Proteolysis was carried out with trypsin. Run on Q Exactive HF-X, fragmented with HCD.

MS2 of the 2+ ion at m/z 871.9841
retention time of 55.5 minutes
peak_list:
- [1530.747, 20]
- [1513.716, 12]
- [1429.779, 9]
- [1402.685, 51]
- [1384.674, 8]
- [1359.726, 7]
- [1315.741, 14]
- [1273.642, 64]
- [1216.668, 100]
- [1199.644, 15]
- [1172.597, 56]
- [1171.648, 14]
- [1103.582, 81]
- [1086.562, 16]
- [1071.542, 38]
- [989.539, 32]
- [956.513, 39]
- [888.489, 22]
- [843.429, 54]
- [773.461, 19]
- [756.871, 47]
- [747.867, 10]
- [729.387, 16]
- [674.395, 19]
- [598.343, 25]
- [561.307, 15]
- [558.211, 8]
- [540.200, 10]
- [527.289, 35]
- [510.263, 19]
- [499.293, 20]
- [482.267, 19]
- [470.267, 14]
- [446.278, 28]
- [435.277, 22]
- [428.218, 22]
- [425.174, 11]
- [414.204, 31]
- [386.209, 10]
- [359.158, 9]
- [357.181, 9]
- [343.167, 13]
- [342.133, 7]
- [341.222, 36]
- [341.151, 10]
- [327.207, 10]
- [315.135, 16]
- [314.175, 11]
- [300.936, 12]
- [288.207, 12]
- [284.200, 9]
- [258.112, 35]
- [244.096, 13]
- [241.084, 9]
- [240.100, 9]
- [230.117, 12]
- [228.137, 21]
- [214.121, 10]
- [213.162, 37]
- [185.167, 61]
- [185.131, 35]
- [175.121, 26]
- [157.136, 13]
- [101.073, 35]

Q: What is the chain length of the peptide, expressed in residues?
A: Its length is 16 residues.

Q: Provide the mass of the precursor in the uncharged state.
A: The value is 1741.954 Da, the product of (m/z − 1.00728) and 2.

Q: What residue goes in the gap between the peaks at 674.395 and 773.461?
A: Gap: 99.066 | Match: valine (V) | Residue mass: 99.068

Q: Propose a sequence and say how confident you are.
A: IAENVLNTDVLDTGLR
Certainty: highly likely, 90%

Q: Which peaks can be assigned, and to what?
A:
- 175.121: y1
- 288.207: y2
- 446.278: y4
- 561.307: y5
- 674.395: y6
- 773.461: y7
- 888.489: y8
- 989.539: y9
- 1103.582: y10
- 1216.668: y11
- 1315.741: y12
- 1429.779: y13
- 185.131: b2
- 314.175: b3
- 428.218: b4
- 527.289: b5
- 1086.562: y10-NH3
- 1199.644: y11-NH3
- 510.263: b5-NH3
- 157.136: a2
- 499.293: a5
- 315.135: AEN internal
- 327.207: NVL internal
- 343.167: ENV internal
- 414.204: AENV internal
Likely co-fragmented peptide: IVQETTDINMYFIR, 2+, precursor 871.95. Ions: b2 213.162, b3 341.222, y3 435.277, b4 470.267, y4 598.343, y5 729.387, y6 843.429, y7 956.513, y8 1071.542, y9 1172.597, y10 1273.642, y11 1402.685, y12 1530.747